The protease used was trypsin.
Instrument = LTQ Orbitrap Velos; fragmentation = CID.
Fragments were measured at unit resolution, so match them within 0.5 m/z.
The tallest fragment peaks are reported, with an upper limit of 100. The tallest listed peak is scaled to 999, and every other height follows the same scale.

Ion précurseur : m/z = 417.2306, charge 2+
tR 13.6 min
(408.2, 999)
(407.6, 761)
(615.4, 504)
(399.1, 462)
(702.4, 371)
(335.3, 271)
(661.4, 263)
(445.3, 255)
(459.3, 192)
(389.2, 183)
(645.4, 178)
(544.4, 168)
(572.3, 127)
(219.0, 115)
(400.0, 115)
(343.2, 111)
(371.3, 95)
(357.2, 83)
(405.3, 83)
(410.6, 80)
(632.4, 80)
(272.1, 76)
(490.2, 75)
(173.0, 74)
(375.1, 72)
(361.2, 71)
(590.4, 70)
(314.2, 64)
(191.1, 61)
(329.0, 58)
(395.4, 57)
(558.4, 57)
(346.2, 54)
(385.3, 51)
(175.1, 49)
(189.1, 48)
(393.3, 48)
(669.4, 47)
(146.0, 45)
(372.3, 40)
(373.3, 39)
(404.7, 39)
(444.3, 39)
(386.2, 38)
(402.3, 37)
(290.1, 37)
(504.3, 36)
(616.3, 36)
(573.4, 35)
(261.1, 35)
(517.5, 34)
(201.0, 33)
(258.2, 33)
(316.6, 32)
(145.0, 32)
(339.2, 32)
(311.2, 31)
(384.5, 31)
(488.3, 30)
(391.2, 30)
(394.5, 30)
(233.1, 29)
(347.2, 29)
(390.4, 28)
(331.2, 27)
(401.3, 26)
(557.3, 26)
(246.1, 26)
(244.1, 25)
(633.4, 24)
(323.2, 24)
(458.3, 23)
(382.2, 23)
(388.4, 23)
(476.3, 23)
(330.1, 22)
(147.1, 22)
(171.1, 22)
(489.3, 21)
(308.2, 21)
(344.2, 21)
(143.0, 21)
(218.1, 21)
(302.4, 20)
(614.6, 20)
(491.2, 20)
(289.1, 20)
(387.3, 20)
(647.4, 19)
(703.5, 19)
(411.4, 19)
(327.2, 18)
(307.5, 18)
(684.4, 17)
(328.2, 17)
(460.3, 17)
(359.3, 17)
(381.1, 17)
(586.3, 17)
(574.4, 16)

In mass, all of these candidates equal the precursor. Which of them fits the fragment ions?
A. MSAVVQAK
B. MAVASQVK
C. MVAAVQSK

Selected: A, MSAVVQAK. Matched fragment ions of the b and y series: 12 for A, 7 for B and 4 for C.

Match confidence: high
Peak identities: 218.1 is y2; 219.0 is b2; 290.1 is b3; 346.2 is y3; 371.3 is b4-H2O; 389.2 is b4; 390.4 is b4+i; 408.2 is prec-H2O^2; 445.3 is y4; 488.3 is b5; 544.4 is y5; 615.4 is y6; 669.4 is b7-H2O; 702.4 is y7; 703.5 is y7+i